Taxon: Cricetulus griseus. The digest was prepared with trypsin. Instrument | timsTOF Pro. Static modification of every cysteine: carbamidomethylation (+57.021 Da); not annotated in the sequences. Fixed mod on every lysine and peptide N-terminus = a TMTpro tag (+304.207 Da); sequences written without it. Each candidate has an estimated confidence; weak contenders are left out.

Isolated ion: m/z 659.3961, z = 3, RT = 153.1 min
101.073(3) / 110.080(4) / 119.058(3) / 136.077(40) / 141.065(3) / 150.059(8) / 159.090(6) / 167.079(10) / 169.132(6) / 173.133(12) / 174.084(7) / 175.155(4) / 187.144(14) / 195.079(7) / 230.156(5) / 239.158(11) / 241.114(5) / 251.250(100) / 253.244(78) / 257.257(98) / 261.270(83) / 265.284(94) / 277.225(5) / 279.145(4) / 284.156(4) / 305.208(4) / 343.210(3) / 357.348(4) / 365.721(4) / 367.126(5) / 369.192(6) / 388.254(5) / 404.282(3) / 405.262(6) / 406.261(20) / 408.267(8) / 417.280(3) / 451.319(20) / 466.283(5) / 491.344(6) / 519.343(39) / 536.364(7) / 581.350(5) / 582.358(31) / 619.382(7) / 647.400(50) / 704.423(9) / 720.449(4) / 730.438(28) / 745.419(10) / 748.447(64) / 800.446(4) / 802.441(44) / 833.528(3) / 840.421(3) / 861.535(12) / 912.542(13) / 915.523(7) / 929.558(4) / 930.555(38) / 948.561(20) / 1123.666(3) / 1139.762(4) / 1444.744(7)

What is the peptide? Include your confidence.
TLQTISLLGYMK (confidence 0.99)

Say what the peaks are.
451.319 y1 | 582.358 y2 | 745.419 y3 | 802.441 y4 | 915.523 y5 | 406.261 b1 | 519.343 b2 | 647.400 b3 | 748.447 b4 | 861.535 b5 | 948.561 b6 | 730.438 b4-H2O | 930.555 b6-H2O | 491.344 a2 | 720.449 a4 | 136.077 imm Y

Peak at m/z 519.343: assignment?
The ion b2 gives the peak at m/z 519.343; it corresponds to the first 2 residues (TL), charge 1+.

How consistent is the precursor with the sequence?
Theoretical m/z 659.3964; mass error -0.4 ppm.

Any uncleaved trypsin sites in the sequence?
No, none.